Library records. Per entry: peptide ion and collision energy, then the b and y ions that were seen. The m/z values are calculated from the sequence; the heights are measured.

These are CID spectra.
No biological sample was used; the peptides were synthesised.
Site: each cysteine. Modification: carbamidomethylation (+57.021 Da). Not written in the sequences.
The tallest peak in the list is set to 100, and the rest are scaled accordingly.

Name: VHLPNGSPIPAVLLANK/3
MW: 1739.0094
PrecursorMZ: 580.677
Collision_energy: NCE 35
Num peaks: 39
224.139 1 b4^2+
237.135 1 b2
261.156 2 y2
279.684 1 y5^2+
309.672 1 b6^2+
329.218 1 y6^2+
332.193 5 y3
350.219 1 b3
353.188 3 b7^2+
401.714 11 b8^2+
413.263 100 y8^2+
445.277 9 y4
447.271 1 b4
458.256 25 b9^2+
506.782 2 b10^2+
518.332 14 y10^2+
542.301 5 b11^2+
558.361 4 y5
561.314 1 b5
590.358 1 y12^2+
591.835 4 b12^2+
618.336 1 b6
648.377 10 b13^2+
657.429 4 y6
695.906 3 y14^2+
704.919 21 b14^2+
705.368 21 b7
728.466 2 y7
740.438 6 b15^2+
752.448 1 y15^2+
797.459 2 b16^2+
802.421 1 b8
825.519 54 y8
915.505 34 b9
938.603 1 y9
1012.557 1 b10
1035.656 5 y10
1083.595 1 b11
1182.663 1 b12

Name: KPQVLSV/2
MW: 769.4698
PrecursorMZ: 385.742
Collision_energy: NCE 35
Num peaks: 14
118.086 11 y1
205.118 65 y2
226.155 11 b2
227.145 2 b4^2+
283.687 1 b5^2+
318.202 18 y3
327.203 15 b6^2+
354.214 12 b3
417.271 4 y4
453.282 18 b4
545.329 10 y5
566.366 100 b5
642.382 1 y6
653.398 76 b6

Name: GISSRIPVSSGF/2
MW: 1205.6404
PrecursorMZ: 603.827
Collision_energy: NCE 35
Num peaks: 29
166.086 1 y1
171.113 1 b2
223.108 17 y2
258.145 2 b3
310.140 11 y3
345.177 1 b4
356.211 1 b7^2+
397.172 28 y4
405.745 1 b8^2+
449.261 8 b9^2+
475.259 7 y9^2+
492.777 24 b10^2+
496.240 4 y5
501.278 24 b5
518.775 14 y10^2+
521.288 100 b11^2+
575.317 24 y11^2+
593.293 57 y6
614.362 70 b6
706.377 14 y7
711.415 6 b7
810.483 79 b8
862.478 5 y8
897.515 31 b9
949.510 6 y9
984.547 15 b10
1036.542 14 y10
1041.569 16 b11
1149.626 1 y11

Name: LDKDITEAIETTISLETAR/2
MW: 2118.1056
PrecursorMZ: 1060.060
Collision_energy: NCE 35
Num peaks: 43
347.204 4 y3
357.213 2 b3
472.240 9 b4
476.246 7 y4
496.275 1 y9^2+
500.271 2 b9^2+
585.324 15 b5
589.330 8 y5
615.317 3 b11^2+
617.338 2 y11^2+
676.362 41 y6
686.372 8 b6
717.378 1 y13^2+
722.383 2 b13^2+
765.898 6 b14^2+
789.446 23 y7
815.415 21 b7
822.441 2 b15^2+
824.444 5 y15^2+
886.452 28 b8
890.494 32 y8
937.486 5 b17^2+
946.005 39 y17^2+
991.542 50 y9
999.536 40 b9
1003.518 11 y18^2+
1120.584 100 y10
1128.578 22 b10
1229.626 17 b11
1233.668 68 y11
1304.706 56 y12
1330.674 12 b12
1433.748 34 y13
1443.758 21 b13
1530.790 11 b14
1534.796 56 y14
1643.874 6 b15
1647.880 18 y15
1762.907 10 y16
1772.916 4 b16
1873.964 2 b17
1891.002 1 y17
1945.001 4 b18